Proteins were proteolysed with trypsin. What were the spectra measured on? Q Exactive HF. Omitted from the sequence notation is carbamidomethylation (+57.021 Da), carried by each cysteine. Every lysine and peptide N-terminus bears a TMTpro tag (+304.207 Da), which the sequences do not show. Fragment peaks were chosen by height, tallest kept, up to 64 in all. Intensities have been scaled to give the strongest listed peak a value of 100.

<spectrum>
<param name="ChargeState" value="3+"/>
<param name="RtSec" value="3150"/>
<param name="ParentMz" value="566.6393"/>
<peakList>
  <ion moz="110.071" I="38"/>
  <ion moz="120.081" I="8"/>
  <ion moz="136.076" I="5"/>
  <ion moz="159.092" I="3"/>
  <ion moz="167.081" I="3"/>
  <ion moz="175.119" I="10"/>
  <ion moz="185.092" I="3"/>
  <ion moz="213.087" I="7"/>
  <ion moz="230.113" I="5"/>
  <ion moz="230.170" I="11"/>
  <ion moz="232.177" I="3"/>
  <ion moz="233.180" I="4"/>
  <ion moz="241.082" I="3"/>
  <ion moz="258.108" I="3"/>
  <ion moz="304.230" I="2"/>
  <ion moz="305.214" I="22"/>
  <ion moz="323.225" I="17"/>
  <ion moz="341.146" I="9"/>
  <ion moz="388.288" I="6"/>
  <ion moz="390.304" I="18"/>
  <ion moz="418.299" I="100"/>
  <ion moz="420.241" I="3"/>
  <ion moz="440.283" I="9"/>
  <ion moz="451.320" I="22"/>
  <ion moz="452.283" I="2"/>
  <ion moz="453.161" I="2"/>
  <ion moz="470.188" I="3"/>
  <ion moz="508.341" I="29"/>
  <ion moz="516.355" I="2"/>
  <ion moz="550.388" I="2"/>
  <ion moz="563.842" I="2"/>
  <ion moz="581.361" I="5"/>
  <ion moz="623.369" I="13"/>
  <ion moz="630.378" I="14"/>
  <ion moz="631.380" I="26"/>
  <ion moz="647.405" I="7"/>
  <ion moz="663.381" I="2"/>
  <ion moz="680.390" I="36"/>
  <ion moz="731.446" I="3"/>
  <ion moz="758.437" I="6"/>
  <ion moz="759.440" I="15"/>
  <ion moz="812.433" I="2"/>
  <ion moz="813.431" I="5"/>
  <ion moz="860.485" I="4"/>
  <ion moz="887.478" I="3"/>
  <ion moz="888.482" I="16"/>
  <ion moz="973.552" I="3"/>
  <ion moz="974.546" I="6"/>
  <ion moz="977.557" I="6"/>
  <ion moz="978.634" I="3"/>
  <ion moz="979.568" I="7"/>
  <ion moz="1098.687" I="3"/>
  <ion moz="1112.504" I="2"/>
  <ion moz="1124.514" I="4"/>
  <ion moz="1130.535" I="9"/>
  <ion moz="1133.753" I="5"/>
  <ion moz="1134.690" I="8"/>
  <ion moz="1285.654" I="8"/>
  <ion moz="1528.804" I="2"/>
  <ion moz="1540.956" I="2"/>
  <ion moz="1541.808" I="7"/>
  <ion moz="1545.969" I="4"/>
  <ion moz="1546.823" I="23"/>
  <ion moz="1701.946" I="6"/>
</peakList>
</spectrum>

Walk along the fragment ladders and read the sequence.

Precursor m/z = 566.6393, charge = 3+, neutral mass = 1696.896 Da.

y ions read from the C-terminal end; the starting point is water plus a proton (19.018):
y1 451.320: +432.302 = K(+304.21)
y2 508.341: +57.021 = G
y3 623.369: +115.028 = D
y4 680.390: +57.021 = G
Difference between MH+ and the last y ion: 1017.51 = a gap, left open

For the b series, read from the N-terminus and start from a proton (1.007):
b1 418.299: +417.292 = L/I with the terminal +304.21
b3 630.378: +212.079 = a gap that may be D + P (this step gives no order)
b4 758.437: +128.059 = Q
b5 887.478: +129.041 = E

Between the cleavages of b 887.478 and y 680.390, by the precursor mass: 131.04 = M

The steps fix L[212.079]QEMGDGK, where a mass stands for residues that they leave open. L is written for L/I.

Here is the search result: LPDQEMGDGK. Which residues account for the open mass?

212.079 = PD (calculated 212.080)
Whole peptide: calculated 1696.895 Da, measured 1696.896.

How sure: very high
Labelled peaks:
y1: 451.320
y2: 508.341
y3: 623.369
y4: 680.390
b1: 418.299
b3: 630.378
b4: 758.437
b5: 887.478
a1: 390.304
int. PDQ: 341.146
int. PDQE: 470.188
cleaved tag: 305.214